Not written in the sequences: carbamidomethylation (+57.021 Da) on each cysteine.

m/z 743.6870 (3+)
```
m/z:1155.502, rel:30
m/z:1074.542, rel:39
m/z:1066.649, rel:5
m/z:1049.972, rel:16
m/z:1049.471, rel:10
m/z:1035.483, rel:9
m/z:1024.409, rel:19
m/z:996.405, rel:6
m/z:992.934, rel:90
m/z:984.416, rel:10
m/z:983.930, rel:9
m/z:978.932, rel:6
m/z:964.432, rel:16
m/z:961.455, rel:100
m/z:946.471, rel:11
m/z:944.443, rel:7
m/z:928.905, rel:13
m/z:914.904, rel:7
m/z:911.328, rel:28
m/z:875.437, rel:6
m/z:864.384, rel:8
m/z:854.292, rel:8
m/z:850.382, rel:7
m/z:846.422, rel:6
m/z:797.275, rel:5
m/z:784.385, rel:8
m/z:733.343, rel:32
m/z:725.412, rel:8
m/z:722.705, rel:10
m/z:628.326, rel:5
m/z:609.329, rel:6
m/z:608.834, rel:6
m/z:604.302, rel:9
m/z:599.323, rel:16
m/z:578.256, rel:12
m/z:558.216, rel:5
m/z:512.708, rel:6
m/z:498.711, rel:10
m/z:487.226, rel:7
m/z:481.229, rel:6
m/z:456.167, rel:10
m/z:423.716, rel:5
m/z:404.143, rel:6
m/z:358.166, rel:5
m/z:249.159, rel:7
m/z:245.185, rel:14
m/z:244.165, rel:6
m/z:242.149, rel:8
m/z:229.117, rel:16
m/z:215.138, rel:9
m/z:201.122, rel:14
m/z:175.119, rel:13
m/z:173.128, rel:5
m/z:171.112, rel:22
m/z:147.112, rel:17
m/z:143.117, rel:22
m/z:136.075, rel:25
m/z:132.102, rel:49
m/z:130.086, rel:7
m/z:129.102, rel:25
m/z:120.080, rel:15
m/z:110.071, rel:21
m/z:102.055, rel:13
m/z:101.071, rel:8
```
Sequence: RVSSSSELDLPSGDHCEAGLL, probability 99%
Precursor mass error: +0.6 ppm | Explained intensity: 64% | Backbone bonds with an ion: 10 of 20 | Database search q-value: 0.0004 | Organism: Homo sapiens | Observed mass: 2228.039 Da | Order not shown by the fragments: R1-S6, P11-C16
Fragment annotation:
```
m/z:1155.502, rel:30, ion:y11
m/z:1074.542, rel:39, ion:b10
m/z:1066.649, rel:5, ion:?
m/z:1049.972, rel:16, ion:b20^2 iso1
m/z:1049.471, rel:10, ion:b20^2
m/z:1035.483, rel:9, ion:?
m/z:1024.409, rel:19, ion:?
m/z:996.405, rel:6, ion:?
m/z:992.934, rel:90, ion:b19^2
m/z:984.416, rel:10, ion:b19-NH3^2
m/z:983.930, rel:9, ion:b19-H2O^2
m/z:978.932, rel:6, ion:?
m/z:964.432, rel:16, ion:b18^2
m/z:961.455, rel:100, ion:b9
m/z:946.471, rel:11, ion:?
m/z:944.443, rel:7, ion:?
m/z:928.905, rel:13, ion:b17^2
m/z:914.904, rel:7, ion:?
m/z:911.328, rel:28, ion:?
m/z:875.437, rel:6, ion:?
m/z:864.384, rel:8, ion:b16^2
m/z:854.292, rel:8, ion:?
m/z:850.382, rel:7, ion:?
m/z:846.422, rel:6, ion:b8
m/z:797.275, rel:5, ion:?
m/z:784.385, rel:8, ion:?
m/z:733.343, rel:32, ion:b7
m/z:725.412, rel:8, ion:?
m/z:722.705, rel:10, ion:?
m/z:628.326, rel:5, ion:?
m/z:609.329, rel:6, ion:?
m/z:608.834, rel:6, ion:?
m/z:604.302, rel:9, ion:b6
m/z:599.323, rel:16, ion:?
m/z:578.256, rel:12, ion:y11^2
m/z:558.216, rel:5, ion:?
m/z:512.708, rel:6, ion:?
m/z:498.711, rel:10, ion:?
m/z:487.226, rel:7, ion:?
m/z:481.229, rel:6, ion:b9^2
m/z:456.167, rel:10, ion:?
m/z:423.716, rel:5, ion:b8^2
m/z:404.143, rel:6, ion:?
m/z:358.166, rel:5, ion:b7-H2O^2
m/z:249.159, rel:7, ion:?
m/z:245.185, rel:14, ion:y2
m/z:244.165, rel:6, ion:?
m/z:242.149, rel:8, ion:int. AGL
m/z:229.117, rel:16, ion:int. LD
m/z:215.138, rel:9, ion:?
m/z:201.122, rel:14, ion:int. LD-CO
m/z:175.119, rel:13, ion:?
m/z:173.128, rel:5, ion:?
m/z:171.112, rel:22, ion:int. GL
m/z:147.112, rel:17, ion:?
m/z:143.117, rel:22, ion:int. GL-CO
m/z:136.075, rel:25, ion:?
m/z:132.102, rel:49, ion:y1
m/z:130.086, rel:7, ion:?
m/z:129.102, rel:25, ion:?
m/z:120.080, rel:15, ion:b2-NH3^2
m/z:110.071, rel:21, ion:imm(H)
m/z:102.055, rel:13, ion:imm(E)
m/z:101.071, rel:8, ion:?
```

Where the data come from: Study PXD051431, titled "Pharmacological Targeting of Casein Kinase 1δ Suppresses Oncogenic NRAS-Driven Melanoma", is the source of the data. The sample under study is from Homo sapiens. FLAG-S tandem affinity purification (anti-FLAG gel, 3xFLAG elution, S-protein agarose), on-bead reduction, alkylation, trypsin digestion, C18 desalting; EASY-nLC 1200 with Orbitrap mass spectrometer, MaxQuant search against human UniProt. Conditions of this sample: material: cells; treatment: bait: FLAG-S-USP46; extract: tandem affinity purification (anti-FLAG then S-protein). Cleavage enzyme: trypsin. Fragment spectra were generated by HCD and measured on Q Exactive.